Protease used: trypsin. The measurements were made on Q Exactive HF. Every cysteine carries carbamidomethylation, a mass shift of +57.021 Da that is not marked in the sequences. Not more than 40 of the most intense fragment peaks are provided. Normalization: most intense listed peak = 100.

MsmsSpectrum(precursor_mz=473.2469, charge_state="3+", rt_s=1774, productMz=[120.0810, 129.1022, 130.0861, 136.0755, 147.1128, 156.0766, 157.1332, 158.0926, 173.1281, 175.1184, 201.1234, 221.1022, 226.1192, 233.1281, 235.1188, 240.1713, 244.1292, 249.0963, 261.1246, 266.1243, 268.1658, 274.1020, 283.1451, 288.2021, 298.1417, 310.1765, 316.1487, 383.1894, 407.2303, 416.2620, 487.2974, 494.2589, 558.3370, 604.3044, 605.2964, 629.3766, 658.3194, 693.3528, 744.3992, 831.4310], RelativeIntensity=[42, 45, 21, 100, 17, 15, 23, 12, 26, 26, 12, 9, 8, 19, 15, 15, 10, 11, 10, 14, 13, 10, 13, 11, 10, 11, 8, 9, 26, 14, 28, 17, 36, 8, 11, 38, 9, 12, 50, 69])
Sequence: (+26)-LQDKDVAQSPYK (fairly high, 85%)
Modified residues: an acetaldehyde adduct on the N-terminus
Mass error: -4.2 ppm
Bonds covered: 7 of 11
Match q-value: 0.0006
Source protein: Calponin-homology (CH) domain-containing protein (PROFUN_04164, A0A2P6NVT1)
Observed mass: 1416.719 Da
Ions assigned:
y1 +K 147.11
y2 +Y 310.18
y3 +P 407.23
y4 +S 494.26
y6 +AQ 693.35
b2 +(+26)-LQ 268.17
b3 +D 383.19
y1-H2O 129.10
y1-NH3 130.09
y5-H2O 604.30
y5-NH3 605.30
a2 240.17
immonium Y 136.08